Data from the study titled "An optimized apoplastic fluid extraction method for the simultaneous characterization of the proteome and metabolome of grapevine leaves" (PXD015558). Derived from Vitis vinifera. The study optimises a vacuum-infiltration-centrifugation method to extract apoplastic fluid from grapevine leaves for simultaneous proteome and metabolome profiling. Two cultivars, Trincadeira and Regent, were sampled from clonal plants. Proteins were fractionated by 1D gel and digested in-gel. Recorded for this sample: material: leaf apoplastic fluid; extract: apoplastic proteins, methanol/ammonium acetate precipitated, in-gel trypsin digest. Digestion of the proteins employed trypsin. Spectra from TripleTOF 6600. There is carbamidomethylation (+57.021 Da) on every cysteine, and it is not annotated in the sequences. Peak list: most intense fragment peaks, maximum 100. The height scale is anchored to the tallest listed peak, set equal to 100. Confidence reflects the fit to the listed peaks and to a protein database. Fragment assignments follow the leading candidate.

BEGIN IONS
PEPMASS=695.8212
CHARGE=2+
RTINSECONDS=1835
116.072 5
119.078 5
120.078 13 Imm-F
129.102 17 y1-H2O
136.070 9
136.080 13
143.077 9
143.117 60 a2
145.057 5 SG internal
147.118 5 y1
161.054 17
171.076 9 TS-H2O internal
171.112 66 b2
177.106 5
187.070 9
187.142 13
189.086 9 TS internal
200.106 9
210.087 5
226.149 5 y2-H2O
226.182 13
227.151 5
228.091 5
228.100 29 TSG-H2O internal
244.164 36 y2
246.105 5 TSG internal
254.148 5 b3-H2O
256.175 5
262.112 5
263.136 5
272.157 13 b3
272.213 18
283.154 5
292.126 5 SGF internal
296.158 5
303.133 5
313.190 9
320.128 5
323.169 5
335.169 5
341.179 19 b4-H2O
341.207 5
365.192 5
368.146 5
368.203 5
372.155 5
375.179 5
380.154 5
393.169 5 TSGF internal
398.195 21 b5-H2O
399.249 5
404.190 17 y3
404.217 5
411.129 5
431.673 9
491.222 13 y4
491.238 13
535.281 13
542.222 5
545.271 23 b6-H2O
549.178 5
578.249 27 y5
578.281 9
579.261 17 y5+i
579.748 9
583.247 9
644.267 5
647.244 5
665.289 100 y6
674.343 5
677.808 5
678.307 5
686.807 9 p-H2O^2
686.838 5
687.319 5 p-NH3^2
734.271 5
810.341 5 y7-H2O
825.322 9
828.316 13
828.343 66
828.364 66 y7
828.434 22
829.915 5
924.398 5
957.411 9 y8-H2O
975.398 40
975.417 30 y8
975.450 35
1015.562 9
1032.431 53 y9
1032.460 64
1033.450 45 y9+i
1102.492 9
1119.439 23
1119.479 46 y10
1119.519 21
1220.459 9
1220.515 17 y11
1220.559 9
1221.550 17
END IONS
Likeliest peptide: GLTSGFYSSSCPK, 99%
Modifications: only the fixed ones
Theoretical neutral mass: 1389.6235 Da
Explained intensity: 54%
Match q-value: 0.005
Specificity: one end was not made by the enzyme
Order not fixed by the main ion series: G1-L2